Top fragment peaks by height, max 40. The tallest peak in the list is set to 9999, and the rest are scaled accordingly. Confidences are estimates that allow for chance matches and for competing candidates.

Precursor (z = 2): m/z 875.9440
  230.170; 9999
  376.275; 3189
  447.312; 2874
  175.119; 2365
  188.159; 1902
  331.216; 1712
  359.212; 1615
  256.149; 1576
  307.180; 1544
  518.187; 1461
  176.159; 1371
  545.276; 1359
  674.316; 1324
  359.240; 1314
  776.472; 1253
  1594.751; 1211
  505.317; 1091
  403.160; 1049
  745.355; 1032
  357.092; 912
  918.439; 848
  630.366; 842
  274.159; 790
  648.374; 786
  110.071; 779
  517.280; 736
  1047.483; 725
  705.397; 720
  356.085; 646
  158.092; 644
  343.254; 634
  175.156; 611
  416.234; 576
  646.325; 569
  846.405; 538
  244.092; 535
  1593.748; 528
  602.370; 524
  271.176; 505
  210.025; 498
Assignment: [TMT6plex]-EGEEATAEAEEK[TMT6plex], firm, 99%
Modified residues: a TMT 6/10/11-plex tag on the N-terminus and a TMT 6/10/11-plex tag on K12 | Molecular formula: C67[13C]8H121N15[15N]2O30 | Calculated monoisotopic mass: 1749.8674 Da | Mass error: +3.4 ppm | Intensity explained: 46% | Backbone bonds with an ion: 9 of 11 | From protein: Protein flightless-1 homolog (FLII, Q13045) | Position in protein: 963-974 | Taxon: Homo sapiens | Measured neutral mass: 1749.873 Da | Residues the ladder does not order: A7-E8, A9-E10
Peak assignments:
376.275 → y1
505.317 → y2
705.397 → y4
359.212 → b1
416.234 → b2
545.276 → b3
674.316 → b4
745.355 → b5
846.405 → b6
331.216 → a1
517.280 → a3
646.325 → a4
230.170 → whole tag

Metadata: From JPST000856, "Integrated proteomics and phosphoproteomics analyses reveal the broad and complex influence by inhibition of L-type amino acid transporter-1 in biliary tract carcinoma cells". Sample species: Homo sapiens. Recorded for this sample: strain: KKU-213; material: biliary tract cancer cells; extract: whole proteome. The protease here was trypsin. Measurements were performed with Q Exactive as the instrument.